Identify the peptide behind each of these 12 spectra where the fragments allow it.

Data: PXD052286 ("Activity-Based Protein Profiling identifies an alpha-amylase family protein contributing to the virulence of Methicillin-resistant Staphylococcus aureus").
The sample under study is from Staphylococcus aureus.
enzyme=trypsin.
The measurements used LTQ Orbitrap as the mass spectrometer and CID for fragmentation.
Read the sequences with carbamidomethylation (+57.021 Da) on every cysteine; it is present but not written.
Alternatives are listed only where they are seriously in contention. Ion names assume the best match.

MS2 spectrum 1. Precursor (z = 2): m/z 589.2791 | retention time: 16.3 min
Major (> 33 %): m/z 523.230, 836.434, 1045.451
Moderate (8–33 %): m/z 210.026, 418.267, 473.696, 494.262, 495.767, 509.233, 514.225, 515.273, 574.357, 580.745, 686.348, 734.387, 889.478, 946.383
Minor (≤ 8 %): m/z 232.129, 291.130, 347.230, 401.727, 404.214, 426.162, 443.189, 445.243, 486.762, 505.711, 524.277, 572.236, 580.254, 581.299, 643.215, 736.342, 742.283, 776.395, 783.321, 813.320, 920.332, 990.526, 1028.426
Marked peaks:
y3 +SLK	347.230
y4 +A	418.267
y6 +GV	574.357
y7 +C	734.387
b4-H2O	426.162
b6-H2O	643.215
b7-H2O	742.283
b8-H2O	813.320
Likeliest peptide: EGEQCGVASLK
Probability: 90%

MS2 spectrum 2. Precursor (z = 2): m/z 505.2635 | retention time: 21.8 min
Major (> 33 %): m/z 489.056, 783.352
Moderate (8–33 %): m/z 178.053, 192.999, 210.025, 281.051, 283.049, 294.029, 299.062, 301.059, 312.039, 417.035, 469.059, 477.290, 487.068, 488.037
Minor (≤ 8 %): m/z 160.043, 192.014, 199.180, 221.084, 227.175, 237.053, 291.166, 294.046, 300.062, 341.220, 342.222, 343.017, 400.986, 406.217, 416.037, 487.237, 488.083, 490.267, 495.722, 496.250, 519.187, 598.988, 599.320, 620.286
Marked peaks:
y3 +GSK	291.166
y7	783.352
b2 +IL	227.175
b5 +YDD	620.286
a2	199.180
precursor-H2O++	496.250
Likeliest peptide: ILYDDVGSK
Probability: 90%

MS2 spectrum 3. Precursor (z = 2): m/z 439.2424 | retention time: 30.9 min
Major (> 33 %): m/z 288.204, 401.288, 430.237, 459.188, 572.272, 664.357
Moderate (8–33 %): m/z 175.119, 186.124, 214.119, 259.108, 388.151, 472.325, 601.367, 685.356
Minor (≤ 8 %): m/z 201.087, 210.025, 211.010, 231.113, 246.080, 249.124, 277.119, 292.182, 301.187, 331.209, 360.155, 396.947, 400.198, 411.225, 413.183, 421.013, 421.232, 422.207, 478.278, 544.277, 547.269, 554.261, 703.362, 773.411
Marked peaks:
y1 +R	175.119
y2 +L	288.204
y3 +L	401.288
y4 +A	472.325
y5 +E	601.367
y5++	301.187
b2 +EF	277.119
b6	703.362
y5-H2O++	292.182
b2-H2O	259.108
b3-H2O	388.151
b4-H2O	459.188
b5-H2O	572.272
b6-H2O	685.356
a2	249.124
precursor-H2O++	430.237
int EA	201.087
Likeliest peptide: EFEALLR
Probability: 99%

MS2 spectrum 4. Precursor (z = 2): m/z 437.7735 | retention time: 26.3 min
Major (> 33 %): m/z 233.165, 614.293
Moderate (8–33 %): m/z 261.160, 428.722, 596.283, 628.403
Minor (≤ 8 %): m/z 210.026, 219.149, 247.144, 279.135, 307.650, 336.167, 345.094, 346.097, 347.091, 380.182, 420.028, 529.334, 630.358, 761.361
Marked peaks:
y5	529.334
y6 +V	628.403
b2 +VF	247.144
a2	219.149
Likeliest peptide: VFVAPTIK
Probability: 90%

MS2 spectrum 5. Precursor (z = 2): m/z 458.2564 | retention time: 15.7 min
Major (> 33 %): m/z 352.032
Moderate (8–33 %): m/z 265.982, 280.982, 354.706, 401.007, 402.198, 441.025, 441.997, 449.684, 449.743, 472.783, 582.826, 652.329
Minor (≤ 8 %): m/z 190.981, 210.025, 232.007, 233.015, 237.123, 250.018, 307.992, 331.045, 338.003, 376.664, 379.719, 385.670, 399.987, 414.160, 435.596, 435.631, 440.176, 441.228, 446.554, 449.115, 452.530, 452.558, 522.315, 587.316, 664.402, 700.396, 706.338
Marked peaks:
y6	664.402
b6-H2O	652.329
precursor-NH3++	449.743
Likeliest peptide: NHLTFGVK
Probability: 60%

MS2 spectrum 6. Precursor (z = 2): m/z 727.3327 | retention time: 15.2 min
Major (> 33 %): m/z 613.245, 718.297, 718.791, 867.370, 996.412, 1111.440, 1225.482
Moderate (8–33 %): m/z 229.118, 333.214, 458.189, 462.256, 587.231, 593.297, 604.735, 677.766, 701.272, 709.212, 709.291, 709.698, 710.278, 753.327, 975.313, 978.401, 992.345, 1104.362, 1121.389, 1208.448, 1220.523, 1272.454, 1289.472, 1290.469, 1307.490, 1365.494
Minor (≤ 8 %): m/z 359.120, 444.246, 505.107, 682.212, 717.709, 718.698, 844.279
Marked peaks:
b8	978.401
b10 +IE	1220.523
Likeliest peptide: FTNEHGYEIESK
Probability: 60%

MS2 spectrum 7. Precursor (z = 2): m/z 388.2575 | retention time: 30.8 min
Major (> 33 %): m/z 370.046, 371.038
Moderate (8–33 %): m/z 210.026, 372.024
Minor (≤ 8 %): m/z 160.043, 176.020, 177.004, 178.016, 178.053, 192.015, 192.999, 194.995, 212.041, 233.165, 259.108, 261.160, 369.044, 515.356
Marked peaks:
y5	515.356
b2 +LF	261.160
a2	233.165
Likeliest peptide: LFIAIAK
Probability: 60%

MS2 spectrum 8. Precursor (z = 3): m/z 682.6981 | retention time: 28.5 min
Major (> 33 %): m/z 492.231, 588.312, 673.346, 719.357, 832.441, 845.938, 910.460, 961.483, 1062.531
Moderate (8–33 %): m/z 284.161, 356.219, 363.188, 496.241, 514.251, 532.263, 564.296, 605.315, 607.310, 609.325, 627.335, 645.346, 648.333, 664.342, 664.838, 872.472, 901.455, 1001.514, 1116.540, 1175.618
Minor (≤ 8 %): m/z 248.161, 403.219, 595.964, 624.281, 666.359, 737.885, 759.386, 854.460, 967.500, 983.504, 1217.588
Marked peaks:
y12++	648.333
y16++	845.938
y16+++	564.296
y17++ +E	910.460
y17+++	607.310
b3 +IIE	356.219
y6-NH3	609.325
y17-H2O++	901.455
Likeliest peptide: IIEPANINCPGQIVVSGHK
Probability: 60%

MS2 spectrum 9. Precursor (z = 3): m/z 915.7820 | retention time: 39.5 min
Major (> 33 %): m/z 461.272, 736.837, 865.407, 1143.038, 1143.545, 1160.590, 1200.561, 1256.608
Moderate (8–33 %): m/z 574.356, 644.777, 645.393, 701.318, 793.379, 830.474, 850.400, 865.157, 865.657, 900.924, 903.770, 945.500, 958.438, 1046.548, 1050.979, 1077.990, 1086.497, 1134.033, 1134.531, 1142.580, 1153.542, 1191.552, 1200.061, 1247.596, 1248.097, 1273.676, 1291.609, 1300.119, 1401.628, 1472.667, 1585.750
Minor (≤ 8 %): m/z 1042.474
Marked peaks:
y4	461.272
y5 +L	574.356
y6 +A	645.393
y8 +GQ	830.474
y9 +D	945.500
y10 +T	1046.548
y11 +N	1160.590
y12 +I	1273.676
b11++	644.777
b12 +I	1401.628
b12++	701.318
b13 +A	1472.667
b13++	736.837
b14 +I	1585.750
b14++	793.379
b15++ +N	850.400
b16++ +T	900.924
b17++ +D	958.438
b19++ +GQ	1050.979
b20++ +A	1086.497
b21++ +L	1143.038
b22++ +N	1200.061
b23++ +L	1256.608
b24++ +S	1300.119
y11-H2O	1142.580
b19-NH3++	1042.474
b20-NH3++	1077.990
b21-H2O++	1134.033
b21-NH3++	1134.531
b22-NH3++	1191.552
b23-H2O++	1247.596
b23-NH3++	1248.097
b24-NH3++	1291.609
b21++ isotope	1143.545
b22++ isotope	1200.561
Likeliest peptide: MIDHGMNNVEFIAINTDGQALNLSK
Probability: 99%

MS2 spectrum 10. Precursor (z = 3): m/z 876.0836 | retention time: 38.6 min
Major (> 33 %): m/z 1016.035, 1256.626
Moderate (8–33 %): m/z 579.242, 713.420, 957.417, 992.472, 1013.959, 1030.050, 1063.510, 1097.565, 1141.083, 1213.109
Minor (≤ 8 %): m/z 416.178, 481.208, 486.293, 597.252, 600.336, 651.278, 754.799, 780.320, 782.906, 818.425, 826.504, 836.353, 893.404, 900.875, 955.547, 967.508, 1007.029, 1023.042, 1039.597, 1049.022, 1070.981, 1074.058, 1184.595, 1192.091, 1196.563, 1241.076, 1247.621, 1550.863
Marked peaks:
y4	486.293
y5 +N	600.336
y6 +L	713.420
y7 +I	826.504
y8 +E	955.547
y19++	1049.022
b16++	836.353
b17++ +E	900.875
b18++ +I	957.417
b19++ +L	1013.959
b20++ +N	1070.981
Likeliest peptide: DEGEVTASDITHDSDVEILNPELK
Probability: 90%

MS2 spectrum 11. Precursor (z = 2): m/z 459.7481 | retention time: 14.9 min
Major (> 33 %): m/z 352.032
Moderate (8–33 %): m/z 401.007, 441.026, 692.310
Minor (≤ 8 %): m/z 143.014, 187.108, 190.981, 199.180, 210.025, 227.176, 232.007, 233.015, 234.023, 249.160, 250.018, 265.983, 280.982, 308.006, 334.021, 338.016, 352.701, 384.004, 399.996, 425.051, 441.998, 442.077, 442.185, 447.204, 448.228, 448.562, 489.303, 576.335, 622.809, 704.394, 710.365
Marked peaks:
y4	489.303
y5 +S	576.335
y6 +Q	704.394
y6++	352.701
a2	187.108
Likeliest peptide: DVQSTLQK
Probability: 90%

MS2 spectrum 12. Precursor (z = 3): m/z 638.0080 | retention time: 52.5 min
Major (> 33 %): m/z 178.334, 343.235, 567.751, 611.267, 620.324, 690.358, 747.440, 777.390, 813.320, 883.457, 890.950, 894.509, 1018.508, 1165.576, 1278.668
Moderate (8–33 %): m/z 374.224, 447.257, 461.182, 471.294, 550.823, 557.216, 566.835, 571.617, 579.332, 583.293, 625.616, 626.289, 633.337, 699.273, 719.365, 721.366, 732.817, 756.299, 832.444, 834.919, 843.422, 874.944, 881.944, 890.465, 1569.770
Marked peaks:
y3 +PVK	343.235
y4 +Q	471.294
y6 +IY	747.440
y6++	374.224
y7 +F	894.509
y14++	843.422
b6	719.365
b7 +L	832.444
b9 +GE	1018.508
b10 +F	1165.576
b11 +I	1278.668
b13 +YQ	1569.770
y14-NH3++	834.919
Likeliest peptide: IIEFSELGEFIYQPVK
Probability: 99%